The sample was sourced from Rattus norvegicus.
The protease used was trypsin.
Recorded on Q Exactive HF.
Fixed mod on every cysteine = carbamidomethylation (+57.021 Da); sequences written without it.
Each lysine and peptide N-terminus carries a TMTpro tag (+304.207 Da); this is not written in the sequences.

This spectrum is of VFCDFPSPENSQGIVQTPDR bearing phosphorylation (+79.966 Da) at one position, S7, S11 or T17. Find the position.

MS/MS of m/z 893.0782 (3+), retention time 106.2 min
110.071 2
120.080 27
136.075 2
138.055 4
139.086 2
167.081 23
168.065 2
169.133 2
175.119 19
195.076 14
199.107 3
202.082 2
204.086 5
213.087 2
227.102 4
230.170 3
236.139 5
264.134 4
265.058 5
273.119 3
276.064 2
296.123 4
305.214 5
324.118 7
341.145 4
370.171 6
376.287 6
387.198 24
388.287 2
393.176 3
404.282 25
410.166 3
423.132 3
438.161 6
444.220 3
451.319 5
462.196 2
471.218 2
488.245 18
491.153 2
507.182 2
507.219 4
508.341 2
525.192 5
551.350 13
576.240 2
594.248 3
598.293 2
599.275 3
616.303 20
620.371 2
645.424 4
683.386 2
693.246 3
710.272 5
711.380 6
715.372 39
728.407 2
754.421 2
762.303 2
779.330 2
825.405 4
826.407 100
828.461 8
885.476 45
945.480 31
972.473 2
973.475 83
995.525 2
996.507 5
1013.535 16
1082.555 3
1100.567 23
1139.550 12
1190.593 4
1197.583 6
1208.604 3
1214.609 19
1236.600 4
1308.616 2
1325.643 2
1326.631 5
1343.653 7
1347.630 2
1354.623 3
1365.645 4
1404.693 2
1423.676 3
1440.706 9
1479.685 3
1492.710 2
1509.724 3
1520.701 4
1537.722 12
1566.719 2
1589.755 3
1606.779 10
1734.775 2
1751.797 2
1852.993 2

The modified residue is S7: VFCDFPS[Phospho]PENSQGIVQTPDR. Ion(s) y10+ at 1100.567, y11+ at 1214.609 and y13+ at 1440.706: match for S7, no match for S11. Fits S7, not T17: y6+ at 715.372, y8+ at 885.476 and y10+ at 1100.567.

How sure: 0.99
Peak labels: 175.119 is y1+, 387.198 is y3+, 488.245 is y4+, 616.303 is y5+, 715.372 is y6+, 828.461 is y7+, 885.476 is y8+, 1013.535 is y9+, 1100.567 is y10+, 1214.609 is y11+, 1343.653 is y12+, 1440.706 is y13+, 404.282 is b1+, 551.350 is b2+, 711.380 is b3+, 826.407 is b4+, 973.475 is b5+, 273.119 is y2-NH3+, 370.171 is y3-NH3+, 471.218 is y4-NH3+, 598.293 is y5-H2O+, 599.275 is y5-NH3+, 995.525 is y9-H2O+, 996.507 is y9-NH3+, 1082.555 is y10-H2O+, 1197.583 is y11-NH3+, 1325.643 is y12-H2O+, 1326.631 is y12-NH3+, 1423.676 is y13-NH3+, 1509.724 is y14-H3PO4+, 1606.779 is y15-H3PO4+, 1139.550 is b7-H3PO4+, 1236.600 is b8-H3PO4+, 1365.645 is b9-H3PO4+, 1479.685 is b10-H3PO4+, 1566.719 is b11-H3PO4+, 1751.797 is b13-H3PO4+, 376.287 is a1+, 683.386 is a3+, 945.480 is a5+, 199.107 is internal TP, 202.082 is internal NS, 213.087 is internal PD, 227.102 is internal PE, 265.058 is internal PS[Phospho], 276.064 is internal CD, 341.145 is internal PEN, 423.132 is internal FCD, 491.153 is internal PS[Phospho]PE, 120.080 is imm(F), 305.214 is cleaved tag